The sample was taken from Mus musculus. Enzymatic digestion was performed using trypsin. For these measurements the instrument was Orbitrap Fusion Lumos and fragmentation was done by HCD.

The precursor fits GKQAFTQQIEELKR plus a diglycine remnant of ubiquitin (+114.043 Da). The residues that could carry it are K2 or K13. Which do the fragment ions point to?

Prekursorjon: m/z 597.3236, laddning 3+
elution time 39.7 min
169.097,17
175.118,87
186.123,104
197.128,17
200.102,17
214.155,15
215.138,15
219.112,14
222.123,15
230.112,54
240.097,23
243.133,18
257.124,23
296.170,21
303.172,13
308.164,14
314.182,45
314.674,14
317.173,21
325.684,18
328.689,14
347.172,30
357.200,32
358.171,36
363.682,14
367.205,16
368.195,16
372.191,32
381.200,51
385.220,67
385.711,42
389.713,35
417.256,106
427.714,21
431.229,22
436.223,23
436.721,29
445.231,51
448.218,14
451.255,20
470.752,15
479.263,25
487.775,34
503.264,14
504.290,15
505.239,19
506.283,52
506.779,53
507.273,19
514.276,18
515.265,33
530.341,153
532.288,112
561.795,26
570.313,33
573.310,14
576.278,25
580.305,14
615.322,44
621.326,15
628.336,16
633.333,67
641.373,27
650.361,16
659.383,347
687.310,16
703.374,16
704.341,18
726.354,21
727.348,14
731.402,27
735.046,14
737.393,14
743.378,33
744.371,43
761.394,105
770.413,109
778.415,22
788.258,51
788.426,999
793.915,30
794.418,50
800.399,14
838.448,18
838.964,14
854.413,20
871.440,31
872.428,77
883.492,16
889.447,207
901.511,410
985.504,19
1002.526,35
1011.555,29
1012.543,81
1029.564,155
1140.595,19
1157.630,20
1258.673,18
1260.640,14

The signal assigned to y4 at 659.383, y5 at 788.426 and y6 at 901.511 is compatible with K13 and not with K2. The residue carrying it is K13: GKQAFTQQIEELK[GG]R.

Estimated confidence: secure
Explained peaks:
m/z 169.097: b2-NH3
m/z 175.118: y1
m/z 186.123: b2
m/z 200.102: int(QA)
m/z 215.138: int(IE-CO)
m/z 219.112: int(AF)
m/z 230.112: int(TQ)
m/z 243.133: int(IE)
m/z 257.124: int(QQ)
m/z 296.170: b3-H2O
m/z 308.164: b6-H2O 2+
m/z 314.182: b3
m/z 317.173: b6 2+
m/z 347.172: int(QAF)
m/z 358.171: int(TQQ)
m/z 367.205: b4-H2O
m/z 368.195: b4-NH3
m/z 372.191: b7-H2O 2+
m/z 381.200: b7 2+
m/z 385.220: b4
m/z 385.711: y5-H2O 2+
m/z 417.256: y2
m/z 436.223: b8-H2O 2+
m/z 436.721: b8-NH3 2+
m/z 445.231: b8 2+
m/z 448.218: int(QAFT)
m/z 451.255: y6 2+
m/z 504.290: a5
m/z 505.239: int(FTQQ)
m/z 506.283: y7-H2O 2+
m/z 506.779: y7-NH3 2+
m/z 514.276: b5-H2O
m/z 515.265: b5-NH3
m/z 530.341: y3
m/z 532.288: b5
m/z 570.313: y8-H2O 2+
m/z 615.322: b6-H2O
m/z 621.326: y9-NH3 2+
m/z 633.333: b6
m/z 641.373: y4-H2O
m/z 659.383: y4
m/z 703.374: y10 2+
m/z 743.378: b7-H2O
m/z 744.371: b7-NH3
m/z 761.394: b7
m/z 770.413: y5-H2O
m/z 788.426: y5
m/z 793.915: y12-H2O 2+
m/z 794.418: y12-NH3 2+
m/z 871.440: b8-H2O
m/z 872.428: b8-NH3
m/z 883.492: y6-H2O
m/z 889.447: b8
m/z 901.511: y6
m/z 985.504: b9-NH3
m/z 1002.526: b9
m/z 1011.555: y7-H2O
m/z 1012.543: y7-NH3
m/z 1029.564: y7
m/z 1140.595: y8-NH3
m/z 1157.630: y8
m/z 1258.673: y9